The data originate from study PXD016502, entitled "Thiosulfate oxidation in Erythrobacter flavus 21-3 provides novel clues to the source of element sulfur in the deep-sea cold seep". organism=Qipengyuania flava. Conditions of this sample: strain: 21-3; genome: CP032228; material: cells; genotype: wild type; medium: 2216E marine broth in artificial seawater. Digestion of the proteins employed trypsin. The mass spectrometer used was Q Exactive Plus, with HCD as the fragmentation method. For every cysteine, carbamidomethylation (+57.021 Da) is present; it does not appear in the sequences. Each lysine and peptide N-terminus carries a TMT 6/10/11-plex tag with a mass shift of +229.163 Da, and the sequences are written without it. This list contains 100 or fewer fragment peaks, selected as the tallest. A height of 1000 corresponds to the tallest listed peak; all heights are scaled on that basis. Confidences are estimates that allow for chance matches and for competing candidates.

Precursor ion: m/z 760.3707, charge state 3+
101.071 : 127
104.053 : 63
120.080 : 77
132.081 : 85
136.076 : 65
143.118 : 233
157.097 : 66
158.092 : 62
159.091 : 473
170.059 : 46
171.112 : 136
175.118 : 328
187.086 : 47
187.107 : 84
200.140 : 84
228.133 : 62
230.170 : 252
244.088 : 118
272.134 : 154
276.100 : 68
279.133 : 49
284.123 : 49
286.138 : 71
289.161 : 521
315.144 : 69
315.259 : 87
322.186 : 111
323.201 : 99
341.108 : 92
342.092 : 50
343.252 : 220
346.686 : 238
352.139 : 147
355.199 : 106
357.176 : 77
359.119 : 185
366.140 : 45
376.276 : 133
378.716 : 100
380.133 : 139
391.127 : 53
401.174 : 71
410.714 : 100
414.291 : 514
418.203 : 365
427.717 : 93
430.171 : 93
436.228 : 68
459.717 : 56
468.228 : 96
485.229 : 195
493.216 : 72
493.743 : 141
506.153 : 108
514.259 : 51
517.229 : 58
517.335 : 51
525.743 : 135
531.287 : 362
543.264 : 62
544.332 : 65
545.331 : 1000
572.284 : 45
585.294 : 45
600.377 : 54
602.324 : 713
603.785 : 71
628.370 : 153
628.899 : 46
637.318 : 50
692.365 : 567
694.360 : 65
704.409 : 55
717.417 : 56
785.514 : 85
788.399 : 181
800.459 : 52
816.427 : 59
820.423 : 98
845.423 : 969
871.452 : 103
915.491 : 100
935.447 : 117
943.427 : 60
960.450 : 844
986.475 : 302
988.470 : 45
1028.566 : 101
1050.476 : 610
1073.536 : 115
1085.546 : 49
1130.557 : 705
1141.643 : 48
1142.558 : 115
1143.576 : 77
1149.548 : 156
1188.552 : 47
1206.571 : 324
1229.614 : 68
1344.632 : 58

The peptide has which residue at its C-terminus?
Arginine, written R.

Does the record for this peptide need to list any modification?
Yes, the peptide carries oxidation on M4.

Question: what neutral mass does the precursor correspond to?
Taking the proton mass 1.00728 off the m/z and then multiplying by 3 gives 2278.090 Da.

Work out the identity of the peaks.
175.118  y1+ +R
289.161  y2+ +N
418.203  y3+ +E
531.287  y4+ +I
602.324  y5+ +A
788.399  y6+ +W
845.423  y7+ +G
960.450  y8+ +D
1073.536  y9+ +I
1130.557  y10+ +G
1229.614  y11+ +V
343.252  b1+ +L
414.291  b2+ +A
545.331  b3+ +M
692.365  b4+ +M[+15.9949]
820.423  b5+ +Q
935.447  b6+ +D
1050.476  b7+ +D
1149.548  b8+ +V
1206.571  b9+ +G
158.092  y1-NH3+
272.134  y2-NH3+
401.174  y3-NH3+
514.259  y4-NH3+
585.294  y5-NH3+
943.427  y8-NH3+
628.370  b4-CH4SO+
871.452  b6-CH4SO+
986.475  b7-CH4SO+
1085.546  b8-CH4SO+
1188.552  b9-H2O+
315.259  a1+
517.335  a3+
143.118  internal GI-CO
157.097  internal VG
171.112  internal GI
276.100  internal M[+15.9949]Q
286.138  internal GID
315.144  internal GWA
357.176  internal IEN
359.119  internal QDD
391.127  internal M[+15.9949]QD
430.171  internal DGWA
506.153  internal M[+15.9949]QDD
101.071  imm Q
104.053  imm M
159.091  imm W
230.170  whole tag

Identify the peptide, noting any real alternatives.
LAMM[+15.9949]QDDVGIDGWAIENR (99%)

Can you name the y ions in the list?
y1, y2, y3, y4, y5, y6, y7, y8, y9, y10 and y11.

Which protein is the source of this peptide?
propionyl-CoA carboxylase (D0Y83_09495, A0A5P6NBS2), residues 325 to 342.